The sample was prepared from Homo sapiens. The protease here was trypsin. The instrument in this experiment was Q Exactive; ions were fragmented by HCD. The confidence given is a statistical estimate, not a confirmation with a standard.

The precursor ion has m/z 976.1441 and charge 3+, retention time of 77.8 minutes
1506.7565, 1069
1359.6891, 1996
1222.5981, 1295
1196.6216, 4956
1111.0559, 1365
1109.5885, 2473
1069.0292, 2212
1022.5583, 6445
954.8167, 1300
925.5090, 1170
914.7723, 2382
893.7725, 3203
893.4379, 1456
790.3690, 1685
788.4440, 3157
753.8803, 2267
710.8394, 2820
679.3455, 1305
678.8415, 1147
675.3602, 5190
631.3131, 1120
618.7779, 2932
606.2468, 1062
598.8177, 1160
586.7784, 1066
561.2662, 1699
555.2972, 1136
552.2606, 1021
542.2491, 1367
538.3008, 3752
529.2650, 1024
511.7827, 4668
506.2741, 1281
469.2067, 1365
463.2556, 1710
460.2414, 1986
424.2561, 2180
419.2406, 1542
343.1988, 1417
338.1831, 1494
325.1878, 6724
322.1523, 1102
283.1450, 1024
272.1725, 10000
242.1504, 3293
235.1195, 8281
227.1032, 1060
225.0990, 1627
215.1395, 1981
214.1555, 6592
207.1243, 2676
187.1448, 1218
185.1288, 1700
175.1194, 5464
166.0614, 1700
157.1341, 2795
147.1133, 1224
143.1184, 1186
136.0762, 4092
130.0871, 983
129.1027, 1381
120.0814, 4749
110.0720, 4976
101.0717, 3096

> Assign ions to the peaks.
y1 at 175.1194, y2 at 338.1831, y4 at 538.3008, y5 at 675.3602, y6 at 788.4440, y7 at 925.5090, y7^2 at 463.2556, y8 at 1022.5583, y8^2 at 511.7827, y9 at 1109.5885, y9^2 at 555.2972, y10 at 1196.6216, y10^2 at 598.8177, y11 at 1359.6891, y12 at 1506.7565, y12^2 at 753.8803, y18^2 at 1069.0292, y23^3 at 914.7723, b2 at 185.1288, b4 at 419.2406, b5 at 506.2741, b7 at 790.3690, b10^2 at 561.2662, b13^2 at 710.8394, b10-18^2 at 552.2606, a2 at 157.1341, p-64^3 at 954.8167, PH-28 internal at 207.1243, HS internal at 225.0990, PH internal at 235.1195, PHS internal at 322.1523, PHSHM[+15.9949] internal at 606.2468, PSFLAD internal at 631.3131, immonium H at 110.0720, immonium F at 120.0814, immonium Y at 136.0762

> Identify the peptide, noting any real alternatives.
ALPHSHM[+15.9949]PSFLADFYSSPHLHSLYR
Match probability: 0.99
Next best: none